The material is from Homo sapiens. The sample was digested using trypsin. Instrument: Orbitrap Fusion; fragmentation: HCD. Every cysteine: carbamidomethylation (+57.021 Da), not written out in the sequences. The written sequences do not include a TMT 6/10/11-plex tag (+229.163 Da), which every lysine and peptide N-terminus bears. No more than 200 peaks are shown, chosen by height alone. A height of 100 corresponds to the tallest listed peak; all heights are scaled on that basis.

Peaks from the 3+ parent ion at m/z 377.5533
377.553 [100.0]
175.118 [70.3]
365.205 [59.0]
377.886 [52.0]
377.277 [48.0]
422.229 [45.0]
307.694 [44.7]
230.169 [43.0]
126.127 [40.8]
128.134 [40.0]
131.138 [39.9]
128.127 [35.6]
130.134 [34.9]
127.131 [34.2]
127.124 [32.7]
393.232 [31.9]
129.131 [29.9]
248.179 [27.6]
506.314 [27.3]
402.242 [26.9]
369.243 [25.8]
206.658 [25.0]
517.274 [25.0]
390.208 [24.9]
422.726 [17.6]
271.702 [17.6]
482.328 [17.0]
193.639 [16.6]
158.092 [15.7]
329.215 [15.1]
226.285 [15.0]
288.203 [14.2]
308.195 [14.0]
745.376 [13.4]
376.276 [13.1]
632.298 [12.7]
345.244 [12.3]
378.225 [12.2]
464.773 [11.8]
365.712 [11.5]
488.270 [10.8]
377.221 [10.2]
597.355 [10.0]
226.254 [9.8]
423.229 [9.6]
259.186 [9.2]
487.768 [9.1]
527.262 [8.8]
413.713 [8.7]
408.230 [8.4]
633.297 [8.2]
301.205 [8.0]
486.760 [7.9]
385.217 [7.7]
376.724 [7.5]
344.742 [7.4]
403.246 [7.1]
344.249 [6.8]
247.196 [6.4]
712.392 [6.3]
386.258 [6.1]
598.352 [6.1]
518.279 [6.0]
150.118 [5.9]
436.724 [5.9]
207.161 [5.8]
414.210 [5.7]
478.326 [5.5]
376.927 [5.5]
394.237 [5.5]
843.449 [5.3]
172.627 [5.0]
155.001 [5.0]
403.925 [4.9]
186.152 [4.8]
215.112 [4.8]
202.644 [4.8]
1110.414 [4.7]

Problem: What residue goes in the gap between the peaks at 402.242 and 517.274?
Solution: That is a gap of 115.032, so it matches aspartate (D) (residue mass 115.027).

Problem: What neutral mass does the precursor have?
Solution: Take the m/z, subtract 1.00728, multiply what remains by 3, and you get 1129.638 Da.

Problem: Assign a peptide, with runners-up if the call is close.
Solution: {"RLDDNIR": "confident"}

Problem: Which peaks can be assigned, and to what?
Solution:
precursor^3+	377.553
y1	175.118
b4^2+	365.205
precursor^3+ isotope	377.886
b5^2+	422.229
b3^2+	307.694
tag ion	230.169
reporter ion	126.127
reporter ion	128.134
reporter ion	131.138
reporter ion	128.127
reporter ion	130.134
reporter ion	127.131
reporter ion	127.124
reporter ion	129.131
y3	402.242
y4	517.274
b5^2+ isotope	422.726
b2-NH3	482.328
b1^2+	193.639
y1-NH3	158.092
y2	288.203
b3^2+ isotope	308.195
y6	745.376
y5	632.298
b3-NH3	597.355
b5^2+ 2nd isotope	423.229
b5-NH3^2+	413.713
y5 isotope	633.297
y3-NH3	385.217
y3 isotope	403.246
y4 isotope	518.279
b5-NH3^2+ isotope	414.210
b5	843.449

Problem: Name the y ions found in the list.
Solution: y1, y2, y3, y4, y5 and y6.